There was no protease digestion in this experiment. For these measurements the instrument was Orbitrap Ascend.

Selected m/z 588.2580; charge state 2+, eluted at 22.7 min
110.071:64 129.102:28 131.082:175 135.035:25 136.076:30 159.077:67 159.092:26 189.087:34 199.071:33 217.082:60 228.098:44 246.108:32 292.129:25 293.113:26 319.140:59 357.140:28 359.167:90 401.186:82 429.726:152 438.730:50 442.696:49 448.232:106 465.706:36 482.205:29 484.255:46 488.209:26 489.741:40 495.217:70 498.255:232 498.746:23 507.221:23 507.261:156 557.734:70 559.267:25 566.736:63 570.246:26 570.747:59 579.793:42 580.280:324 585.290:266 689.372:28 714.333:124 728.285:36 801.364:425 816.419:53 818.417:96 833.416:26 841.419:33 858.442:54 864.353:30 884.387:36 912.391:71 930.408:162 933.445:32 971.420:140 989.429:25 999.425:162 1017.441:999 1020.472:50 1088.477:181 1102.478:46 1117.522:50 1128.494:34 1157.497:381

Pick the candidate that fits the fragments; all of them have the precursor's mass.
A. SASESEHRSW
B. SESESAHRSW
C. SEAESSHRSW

A, that is, SASESEHRSW. b and y ions matched in the spectrum: 16 for A, 9 for B and 9 for C.

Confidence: secure
Annotation: 110.071 imm. H, 131.082 a2, 159.077 b2, 159.092 imm. W, 189.087 int SE-CO, 199.071 int SE-H2O, 217.082 int SE, 228.098 b3-H2O, 246.108 b3, 292.129 y2, 357.140 b4-H2O, 401.186 y6^2, 442.696 b8^2, 448.232 y3, 465.706 y7^2, 585.290 y4, 714.333 y5, 728.285 b7, 801.364 y6, 884.387 b8, 912.391 y7-H2O, 930.408 y7, 971.420 b9, 999.425 y8-H2O, 1017.441 y8, 1088.477 y9
Apparently also in the isolation window: RSDELTRHY, 2+, precursor 588.79. Ions: 319.140 y2, 359.167 b3, 488.209 b4, 689.372 y5, 818.417 y6, 858.442 b7, 933.445 y7, 1020.472 y8